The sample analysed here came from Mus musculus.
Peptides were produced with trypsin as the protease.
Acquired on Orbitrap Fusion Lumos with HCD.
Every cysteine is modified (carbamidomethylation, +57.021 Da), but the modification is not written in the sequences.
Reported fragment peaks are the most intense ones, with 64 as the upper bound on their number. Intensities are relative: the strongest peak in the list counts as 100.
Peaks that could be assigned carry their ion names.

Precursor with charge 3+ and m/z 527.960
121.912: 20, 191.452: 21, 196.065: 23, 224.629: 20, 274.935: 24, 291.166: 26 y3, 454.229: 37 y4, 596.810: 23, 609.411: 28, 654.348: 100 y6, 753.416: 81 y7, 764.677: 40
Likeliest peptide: SSDIISLLVSIYGSK (confidence 90%)
Molecular formula: C71H120N16O24
Intensity explained: 55%
Bonds covered: 4 of 14
Source protein: Anaphase-promoting complex subunit 2 (Anapc2, Q8BZQ7)
Protein positions: 513-527
Organism: Mus musculus